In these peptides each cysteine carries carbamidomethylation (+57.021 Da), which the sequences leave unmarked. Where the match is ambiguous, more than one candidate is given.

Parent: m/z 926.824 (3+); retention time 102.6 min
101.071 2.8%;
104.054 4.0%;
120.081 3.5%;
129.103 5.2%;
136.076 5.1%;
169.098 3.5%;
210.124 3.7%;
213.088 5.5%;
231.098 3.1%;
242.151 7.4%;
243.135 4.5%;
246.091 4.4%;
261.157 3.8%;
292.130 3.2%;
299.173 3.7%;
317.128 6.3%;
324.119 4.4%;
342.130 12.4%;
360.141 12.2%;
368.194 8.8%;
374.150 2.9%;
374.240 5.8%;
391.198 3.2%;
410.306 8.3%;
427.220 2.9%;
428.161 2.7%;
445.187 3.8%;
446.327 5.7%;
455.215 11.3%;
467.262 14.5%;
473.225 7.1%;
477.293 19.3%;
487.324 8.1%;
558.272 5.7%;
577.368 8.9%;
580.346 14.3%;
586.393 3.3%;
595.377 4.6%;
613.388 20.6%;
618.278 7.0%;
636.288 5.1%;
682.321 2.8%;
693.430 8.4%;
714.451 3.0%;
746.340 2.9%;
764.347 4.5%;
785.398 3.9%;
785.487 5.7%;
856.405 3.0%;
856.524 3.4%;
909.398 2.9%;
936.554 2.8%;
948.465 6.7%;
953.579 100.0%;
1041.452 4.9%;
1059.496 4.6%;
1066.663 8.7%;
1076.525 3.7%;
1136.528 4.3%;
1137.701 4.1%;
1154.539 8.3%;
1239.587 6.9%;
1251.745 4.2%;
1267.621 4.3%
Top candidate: ETELYQYNILQMNAIPAAQVILNK as its M+1 isotope
Confidence: high, 90%
Mods: none
Calculated mass: 2776.4470 Da
Backbone bonds with an ion: 19 of 23
Protein: Superkiller complex protein 3 (SKIC3, Q6PGP7)
Location: 948-971
Precursor neutral mass: 2777.450 Da (M+1 peak)
Labelled peaks: 101.071 [Imm-Q]; 104.054 [Imm-M]; 129.103 [y1-18]; 136.076 [Imm-Y]; 169.098 [int. PA]; 213.088 [b2-18]; 231.098 [b2]; 242.151 [int. LQ]; 243.135 [int. EL]; 246.091 [int. MN]; 261.157 [y2]; 292.130 [int. YQ]; 299.173 [int. NAI]; 317.128 [int. MNA]; 342.130 [b3-18]; 360.141 [b3]; 368.194 [int. PAAQ]; 374.150 [int. QMN]; 374.240 [y3]; 391.198 [int. YNI]; 445.187 [int. QMNA]; 455.215 [b4-18]; 467.262 [int. PAAQV]; 473.225 [b4]; 477.293 [y9^2]; 487.324 [y4]; 580.346 [int. PAAQVI]; 586.393 [y5]; 618.278 [b5-18]; 636.288 [b5]; 714.451 [y6]; 746.340 [b6-18]; 764.347 [b6]; 785.487 [y7]; 856.524 [y8]; 909.398 [b7-18]; 936.554 [y9-17]; 953.579 [y9]; 1041.452 [b8]; 1066.663 [y10]; 1136.528 [b9-18]; 1137.701 [y11]; 1154.539 [b9]; 1251.745 [y12]; 1267.621 [b10]

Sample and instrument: The sample was sourced from Homo sapiens. Experimental condition: material: bladder tissue; method: LC-MS/MS, Q Exactive HF. The proteins underwent trypsin digestion. Fragmentation was carried out by HCD.